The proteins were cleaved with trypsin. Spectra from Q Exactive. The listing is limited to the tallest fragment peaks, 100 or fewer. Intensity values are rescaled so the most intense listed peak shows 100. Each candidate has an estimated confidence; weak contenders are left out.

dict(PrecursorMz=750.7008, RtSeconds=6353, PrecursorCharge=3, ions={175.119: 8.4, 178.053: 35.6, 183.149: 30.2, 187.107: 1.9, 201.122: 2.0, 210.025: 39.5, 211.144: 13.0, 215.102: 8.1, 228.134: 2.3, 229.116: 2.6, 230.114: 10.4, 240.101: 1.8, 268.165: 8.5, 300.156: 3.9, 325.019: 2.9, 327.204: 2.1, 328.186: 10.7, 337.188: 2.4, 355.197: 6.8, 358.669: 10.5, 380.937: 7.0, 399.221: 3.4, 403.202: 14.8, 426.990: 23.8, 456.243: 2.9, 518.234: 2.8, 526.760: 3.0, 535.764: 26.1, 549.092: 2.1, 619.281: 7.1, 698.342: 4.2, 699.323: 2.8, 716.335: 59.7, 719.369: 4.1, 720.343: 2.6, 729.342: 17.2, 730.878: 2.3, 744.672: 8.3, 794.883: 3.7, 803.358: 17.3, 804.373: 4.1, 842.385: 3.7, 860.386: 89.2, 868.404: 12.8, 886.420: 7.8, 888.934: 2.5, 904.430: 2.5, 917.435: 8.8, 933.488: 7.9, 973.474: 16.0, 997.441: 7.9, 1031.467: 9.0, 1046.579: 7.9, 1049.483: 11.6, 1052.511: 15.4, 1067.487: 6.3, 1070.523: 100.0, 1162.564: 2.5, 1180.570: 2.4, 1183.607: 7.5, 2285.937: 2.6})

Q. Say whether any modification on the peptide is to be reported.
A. None.

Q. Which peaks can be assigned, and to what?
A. y1 175.119 | y3 403.202 | y4 518.234 | y5 619.281 | y6++ 358.669 | y7 803.358 | y8 860.386 | y9 973.474 | y10 1070.523 | y10++ 535.764 | y11 1183.607 | b2 215.102 | b3 328.186 | b4 399.221 | b9 904.430 | b10 1067.487 | b11 1180.570 | y8-H2O 842.385 | y10-H2O 1052.511 | y10-H2O++ 526.760 | y17-H2O++ 917.435 | b7-H2O 698.342 | b9-H2O 886.420 | b10-H2O 1049.483 | b11-H2O 1162.564 | a2 187.107 | int. LP-CO 183.149 | int. DL-CO 201.122 | int. LP 211.144 | int. DL 229.116 | int. PIG 268.165 | int. DLA 300.156 | int. PIGS 355.197

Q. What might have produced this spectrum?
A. VDLASTESTYLPIGSPTDNNR
How sure: secure, 99%

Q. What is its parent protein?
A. PvdL (pvdL, Q9I157), residues 4023 to 4043.